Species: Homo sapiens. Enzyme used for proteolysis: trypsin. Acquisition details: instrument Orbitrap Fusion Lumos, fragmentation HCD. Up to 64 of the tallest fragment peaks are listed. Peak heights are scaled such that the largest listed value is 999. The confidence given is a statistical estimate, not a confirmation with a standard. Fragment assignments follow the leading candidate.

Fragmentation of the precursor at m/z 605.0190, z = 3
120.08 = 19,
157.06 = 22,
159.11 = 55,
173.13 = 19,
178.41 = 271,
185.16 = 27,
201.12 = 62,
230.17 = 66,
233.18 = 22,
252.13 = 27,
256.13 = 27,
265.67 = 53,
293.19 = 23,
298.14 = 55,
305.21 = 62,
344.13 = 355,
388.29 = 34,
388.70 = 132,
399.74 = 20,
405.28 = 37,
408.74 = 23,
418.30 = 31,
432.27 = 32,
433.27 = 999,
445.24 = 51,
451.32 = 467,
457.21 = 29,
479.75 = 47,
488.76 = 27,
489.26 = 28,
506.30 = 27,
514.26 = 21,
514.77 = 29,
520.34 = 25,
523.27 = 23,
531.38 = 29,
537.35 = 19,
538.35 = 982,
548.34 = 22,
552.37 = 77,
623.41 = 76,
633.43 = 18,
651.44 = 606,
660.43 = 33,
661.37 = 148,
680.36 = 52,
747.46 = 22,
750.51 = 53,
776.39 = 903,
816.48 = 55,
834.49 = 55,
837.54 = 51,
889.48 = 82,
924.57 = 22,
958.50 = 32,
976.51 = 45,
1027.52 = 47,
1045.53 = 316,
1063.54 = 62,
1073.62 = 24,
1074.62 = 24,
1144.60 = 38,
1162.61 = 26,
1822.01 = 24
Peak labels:
- int(LS-CO), 173.13
- int(LS), 201.12
- cleaved tag, 305.21
- int(PMD), 344.13
- a1, 405.28
- b1, 433.27
- y1, 451.32
- int(PMDL), 457.21
- y2-H2O, 520.34
- y2, 538.35
- y3-H2O, 633.43
- y3, 651.44
- b3, 661.37
- y4, 750.51
- b4, 776.39
- y5, 837.54
- b5, 889.48
- y6, 924.57
- b6-H2O, 958.50
- b6, 976.51
- b7-H2O, 1045.53
- b7, 1063.54
- b8-H2O, 1144.60
- b8, 1162.61
Proposed peptide: [+304.2071]-QPMDLSSVISK[+304.2071] (prob. 0.99)
Theoretical neutral mass: 1812.0312 Da | Error: +2.2 ppm | Matched intensity: 76% | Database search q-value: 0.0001 | Measured neutral mass: 1812.035 Da | Order not fixed by the main ion series: P2-M3